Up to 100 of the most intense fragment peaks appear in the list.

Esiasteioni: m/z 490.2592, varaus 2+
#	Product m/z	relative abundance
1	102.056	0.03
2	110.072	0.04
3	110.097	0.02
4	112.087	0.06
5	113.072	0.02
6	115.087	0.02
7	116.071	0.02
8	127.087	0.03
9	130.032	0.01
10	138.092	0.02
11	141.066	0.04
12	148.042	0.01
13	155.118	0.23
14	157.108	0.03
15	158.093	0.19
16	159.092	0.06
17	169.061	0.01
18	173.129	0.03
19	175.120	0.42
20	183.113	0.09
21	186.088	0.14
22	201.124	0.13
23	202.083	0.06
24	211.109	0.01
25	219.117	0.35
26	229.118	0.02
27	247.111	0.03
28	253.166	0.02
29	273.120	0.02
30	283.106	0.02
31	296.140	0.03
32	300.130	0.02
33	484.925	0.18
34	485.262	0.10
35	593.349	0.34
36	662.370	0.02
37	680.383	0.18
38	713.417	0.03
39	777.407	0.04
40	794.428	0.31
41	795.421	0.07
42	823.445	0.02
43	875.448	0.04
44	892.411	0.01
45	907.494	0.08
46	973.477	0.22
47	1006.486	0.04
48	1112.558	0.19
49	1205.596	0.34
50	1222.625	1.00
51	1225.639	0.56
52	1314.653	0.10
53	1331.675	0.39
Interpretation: NANSPAHLR (highly likely)
Mods: none
Calculated mass: 978.4995 Da
Precursor mass error: +4.4 ppm
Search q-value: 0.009
Source protein: Biorientation of chromosomes in cell division protein 1-like 1 (BOD1L1, Q8NFC6)
Protein positions: 2498-2506
Species: Homo sapiens
Measured neutral mass: 978.504 Da
Stretches of unproven order: N1-A2, P5-L8
Fragment annotation:
  110.07 H immonium
  112.09 R-NH3 immonium
  157.11 y1-H2O
  158.09 a2
  169.06 b2-NH3
  175.12 y1
  186.09 b2
  273.12 int ANS
  283.11 b3-NH3
  300.13 b3
  593.35 y5
  662.37 y6-H2O
  680.38 y6
  777.41 y7-NH3
  794.43 y7

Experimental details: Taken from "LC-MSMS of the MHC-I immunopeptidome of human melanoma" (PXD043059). The sample was prepared from Homo sapiens. Experimental condition: extract: MHC class I immunoprecipitated peptides. These peptides were analyzed without prior protease digestion. Data were collected on orbitrap.